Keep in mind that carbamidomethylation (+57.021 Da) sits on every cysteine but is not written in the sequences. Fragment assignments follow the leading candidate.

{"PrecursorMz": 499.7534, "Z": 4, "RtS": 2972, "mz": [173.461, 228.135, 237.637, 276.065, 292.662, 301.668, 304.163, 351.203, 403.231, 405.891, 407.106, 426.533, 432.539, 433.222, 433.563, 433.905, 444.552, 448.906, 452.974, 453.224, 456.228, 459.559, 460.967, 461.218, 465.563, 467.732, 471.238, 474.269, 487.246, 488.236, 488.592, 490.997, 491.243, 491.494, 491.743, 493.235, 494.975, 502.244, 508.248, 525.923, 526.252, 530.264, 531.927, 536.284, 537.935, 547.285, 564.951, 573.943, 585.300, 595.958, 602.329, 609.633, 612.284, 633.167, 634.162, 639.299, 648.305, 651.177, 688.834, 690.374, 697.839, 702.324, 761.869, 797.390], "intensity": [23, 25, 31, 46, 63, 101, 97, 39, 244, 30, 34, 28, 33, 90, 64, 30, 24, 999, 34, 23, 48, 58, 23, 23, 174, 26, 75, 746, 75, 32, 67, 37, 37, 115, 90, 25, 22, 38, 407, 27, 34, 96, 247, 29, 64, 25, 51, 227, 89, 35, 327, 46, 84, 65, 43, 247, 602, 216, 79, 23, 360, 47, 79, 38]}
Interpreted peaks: 228.135 [int. QV], 237.637 [y4^2], 292.662 [y5-H2O^2], 301.668 [y5^2], 304.163 [y2], 351.203 [y6^2], 403.231 [y3], 432.539 [b11^3], 465.563 [b12^3], 474.269 [y4], 508.248 [b13^3], 531.927 [b14^3], 564.951 [b15^3], 602.329 [y5], 639.299 [b11-H2O^2], 648.305 [b11^2], 688.834 [b12-H2O^2], 697.839 [b12^2], 761.869 [b13^2], 797.390 [b14^2]
Rank 1: ELRTNDDHVSQVQAVER
Confidence: probable, 90%
Elemental formula: C81H134N28O31 | Calculated monoisotopic mass: 1994.9770 Da | Source protein: IQ motif and SEC7 domain-containing protein 2 (Iqsec2, Q5DU25) | Residues: 930-946 | Neutral mass: 1994.984 Da | Order taken from the database: E1-Q11, E16-R17

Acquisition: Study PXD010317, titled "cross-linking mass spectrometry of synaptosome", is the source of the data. Organism: Mus musculus. Sample details: run type: fraction series; strain: C57BL/6; material: cerebellum; extract: synaptosome fraction; treatment: DSSO cross-linking; fraction: SCX fraction 19. Digested with trypsin. These are CID spectra acquired on LTQ Orbitrap Elite.